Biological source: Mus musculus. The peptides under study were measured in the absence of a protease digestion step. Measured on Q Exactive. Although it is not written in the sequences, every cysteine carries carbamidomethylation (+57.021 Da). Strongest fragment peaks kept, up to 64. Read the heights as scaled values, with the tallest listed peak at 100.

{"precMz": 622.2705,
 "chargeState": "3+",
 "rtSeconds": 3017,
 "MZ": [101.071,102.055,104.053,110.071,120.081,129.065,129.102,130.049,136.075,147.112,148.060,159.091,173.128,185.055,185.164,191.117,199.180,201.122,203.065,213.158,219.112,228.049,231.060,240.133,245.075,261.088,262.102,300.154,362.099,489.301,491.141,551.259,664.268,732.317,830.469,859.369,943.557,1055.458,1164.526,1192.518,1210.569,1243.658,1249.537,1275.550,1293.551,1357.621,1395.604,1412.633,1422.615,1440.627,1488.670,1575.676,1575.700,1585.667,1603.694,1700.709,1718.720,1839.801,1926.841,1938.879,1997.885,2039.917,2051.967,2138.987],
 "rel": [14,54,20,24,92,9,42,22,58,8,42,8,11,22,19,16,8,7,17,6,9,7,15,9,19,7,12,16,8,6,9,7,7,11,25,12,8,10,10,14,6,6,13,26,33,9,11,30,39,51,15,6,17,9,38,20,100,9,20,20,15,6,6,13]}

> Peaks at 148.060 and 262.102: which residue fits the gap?
The spacing comes out at 114.042. That corresponds to asparagine (N), residue mass 114.043.

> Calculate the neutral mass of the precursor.
Applying (m/z − 1.00728) × 3 yields 1863.790 Da.

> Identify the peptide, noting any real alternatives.
DDMEKIWHHTFYNE, 99%

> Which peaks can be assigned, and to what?
- Imm-F, 120.081
- Imm-Y, 136.075
- Imm-E, 102.055
- b11, 1440.627
- y1, 148.060
- b11-H2O, 1422.615
- b12, 1603.694
- b10, 1293.551
- a11, 1412.633
- b10-H2O, 1275.550
- Imm-H, 110.071
- y1-H2O, 130.049
- Imm-M, 104.053
- b13-NH3, 1700.709
- y2-NH3, 245.075
- a2, 203.065
- a12, 1575.700
- b2, 231.060
- b9, 1192.518
- y2, 262.102
- b13++, 859.369
- b6, 732.317
- b8, 1055.458
- b4, 491.141
- b12-H2O, 1585.667
- y10-NH3, 1357.621
- b3, 362.099
- Imm-W, 159.091
- ME internal, 261.088

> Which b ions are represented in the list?
b2, b3, b4, b6, b8, b9, b10, b11, b12 and b13.